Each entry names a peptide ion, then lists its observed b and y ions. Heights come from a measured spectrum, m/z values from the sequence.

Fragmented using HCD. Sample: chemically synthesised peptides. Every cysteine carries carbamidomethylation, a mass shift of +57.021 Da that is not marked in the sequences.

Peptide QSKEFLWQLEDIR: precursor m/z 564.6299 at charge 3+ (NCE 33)
175.119 130 y1
216.098 17 b2
288.203 999 y2
323.182 26 y5^2
344.193 160 b3
367.198 17 b6^2
387.211 12 y6^2
403.230 159 y3
460.237 34 b7^2
473.235 16 b4
480.251 15 y7^2
524.267 59 b8^2
532.273 396 y4
620.304 51 b5
645.357 878 y5
733.388 133 b6
773.415 487 y6
782.412 7 y12^2
919.467 60 b7
959.495 152 y7
1047.526 15 b8
1072.579 8 y8

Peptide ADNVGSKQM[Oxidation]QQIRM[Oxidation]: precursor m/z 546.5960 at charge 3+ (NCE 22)
166.053 8 y1
187.071 43 b2
282.152 2 y4^2
301.114 121 b3
322.154 17 y2
346.181 2 y5^2
400.183 111 b4
400.698 2 b8^2
419.699 9 y6^2
435.238 19 y3
457.204 9 b5
474.216 6 b9^2
483.728 6 y7^2
538.245 9 b10^2
544.236 4 b6
547.776 26 y8^2
563.297 18 y4
591.292 69 y9^2
602.275 12 b11^2
619.803 999 y10^2
658.817 6 b12^2
669.337 121 y11^2
672.331 2 b7
691.356 13 y5
726.358 122 y12^2
736.867 6 b13^2
783.872 23 y13^2
800.390 3 b8
838.391 3 y6
966.450 2 y7

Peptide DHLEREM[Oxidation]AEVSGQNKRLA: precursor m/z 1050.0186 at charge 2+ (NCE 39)
253.093 999 b2
359.240 149 y3
366.177 403 b3
487.335 140 y4
495.220 158 b4
601.378 71 y5
651.321 126 b5
786.458 154 y7
873.490 208 y8
972.559 259 y9
1101.601 138 y10
1172.638 194 y11

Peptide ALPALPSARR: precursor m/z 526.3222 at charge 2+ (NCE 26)
175.119 55 y1
185.128 31 b2
282.181 61 b3
293.675 31 y5^2
350.217 16 y6^2
353.218 91 b4
434.262 999 y8^2
466.302 46 b5
489.289 5 y4
490.804 33 y9^2
586.342 255 y5
699.426 19 y6
770.463 19 y7
867.516 68 y8
877.525 31 b9

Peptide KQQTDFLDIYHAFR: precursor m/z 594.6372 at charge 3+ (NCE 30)
175.119 156 y1
257.161 90 b2
265.645 473 y4^2
322.187 190 y2
347.177 307 y5^2
374.685 23 b6^2
385.219 86 b3
393.224 576 y3
403.719 312 y6^2
431.227 52 b7^2
461.233 195 y7^2
486.267 29 b4
488.740 75 b8^2
517.775 104 y8^2
530.283 999 y4
545.282 37 b9^2
591.309 177 y9^2
601.294 301 b5
648.822 67 y10^2
693.347 991 y5
695.344 130 b11^2
699.346 173 y11^2
730.862 40 b12^2
748.362 372 b6
763.375 154 y12^2
806.431 292 y6
827.405 123 y13^2
861.446 118 b7
921.458 511 y7
976.473 534 b8
1034.542 110 y8
1089.557 150 b9
1181.610 40 y9
1252.621 54 b10
1296.637 47 y10

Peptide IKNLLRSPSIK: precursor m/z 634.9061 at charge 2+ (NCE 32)
147.113 905 y1
242.186 236 b2
260.197 197 y2
347.229 157 y3
356.229 139 b3
444.282 151 y4
505.311 170 b9^2
514.317 400 y9^2
561.853 333 b10^2
578.364 715 y10^2
687.415 250 y6
800.499 305 y7
913.583 126 y8
1009.615 242 b9
1027.626 999 y9
1122.699 293 b10

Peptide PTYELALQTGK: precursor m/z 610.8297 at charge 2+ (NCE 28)
147.113 406 y1
199.108 776 b2
204.134 156 y2
305.182 353 y3
362.171 110 b3
433.241 157 y4
491.214 412 b4
511.779 84 y9^2
546.325 326 y5
562.303 76 y10^2
604.298 341 b5
617.362 636 y6
675.335 157 b6
730.446 572 y7
859.488 439 y8
1022.552 999 y9
1123.599 468 y10

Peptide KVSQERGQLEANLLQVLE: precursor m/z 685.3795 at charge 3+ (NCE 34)
148.060 405 y1
228.171 21 b2
261.145 521 y2
315.203 5 b3
360.213 34 y3
457.246 7 b8^2
488.271 16 y4
513.788 24 b9^2
572.304 11 b5
578.309 79 b10^2
613.828 113 b11^2
670.849 856 b12^2
727.392 999 b13^2
728.405 271 b6
783.934 462 b14^2
785.426 30 b7
847.963 406 b15^2
897.497 89 b16^2
913.485 24 b8
954.039 10 b17^2
1026.569 21 b9
1155.612 26 b10
1226.649 24 b11
1340.692 20 b12

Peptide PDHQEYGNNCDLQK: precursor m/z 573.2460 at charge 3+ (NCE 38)
147.113 999 y1
213.087 219 b2
239.606 298 b4^2
275.171 360 y2
304.127 516 b5^2
350.146 712 b3
388.255 370 y3
478.204 682 b4
503.282 403 y4
607.247 923 b5
663.313 602 y5
770.310 275 b6
777.356 487 y6
827.332 514 b7
948.420 198 y8

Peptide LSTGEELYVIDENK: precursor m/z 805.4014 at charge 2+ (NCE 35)
147.113 340 y1
201.123 404 b2
261.156 681 y2
390.198 385 y3
505.225 999 y4
617.278 87 b6
618.309 898 y5
705.343 71 y12^2
717.378 731 y6
730.362 69 b7
880.441 928 y7
992.494 95 b9
993.525 437 y8
1122.568 294 y9
1251.610 150 y10
1308.632 282 y11
1496.712 93 y13

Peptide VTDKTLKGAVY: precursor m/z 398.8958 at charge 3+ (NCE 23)
182.081 999 y1
201.123 181 b2
281.150 18 y2
440.269 27 y8^2
457.769 83 b9^2
497.782 70 y9^2
507.303 331 b10^2
537.303 16 y5
548.306 342 y10^2
658.377 40 b6
751.435 21 y7
786.472 34 b7
914.531 158 b9

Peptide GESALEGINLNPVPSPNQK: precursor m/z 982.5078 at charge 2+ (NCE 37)
147.113 38 y1
187.071 173 b2
274.103 118 b3
275.171 88 y2
345.140 67 b4
389.214 84 y3
458.225 72 b5
486.267 752 y4
573.299 128 y5
644.289 43 b7
670.352 999 y6
769.420 42 y7
866.473 231 y8
980.516 66 y9
1207.643 49 y11
1377.749 33 y13

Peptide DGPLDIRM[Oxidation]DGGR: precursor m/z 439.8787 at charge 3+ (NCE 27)
173.056 76 b2
175.119 50 y1
232.140 7 y2
270.108 100 b3
289.162 154 y3
354.166 93 y6^2
383.193 165 b4
384.206 6 b7^2
404.189 30 y4
410.708 738 y7^2
468.222 999 y8^2
498.219 10 b5
524.764 743 y9^2
551.224 17 y5
573.290 408 y10^2
601.801 69 y11^2

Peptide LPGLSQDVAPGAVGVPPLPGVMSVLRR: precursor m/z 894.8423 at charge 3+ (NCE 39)
175.119 572 y1
211.144 242 b2
268.166 711 b3
331.220 31 y2
381.250 68 b4
430.760 20 y7^2
444.304 22 y3
468.282 40 b5
507.797 418 y9^2
543.373 21 y4
564.340 64 y10^2
596.340 43 b6
612.866 165 y11^2
630.405 36 y5
661.392 999 y12^2
711.367 117 b7
739.437 77 y14^2
761.445 51 y6
788.971 26 y15^2
810.436 66 b8
824.490 28 y16^2
853.001 27 y17^2
881.473 162 b9
901.527 467 y18^2
917.535 36 y8
937.046 170 y19^2
986.580 183 y20^2
1014.588 198 y9
1035.547 52 b11
1044.093 81 y21^2
1106.584 54 b12
1108.123 52 y22^2
1151.639 160 y23^2
1224.724 92 y11
1236.691 105 y25^2
1285.218 26 y26^2
1321.777 324 y12
1477.867 37 y14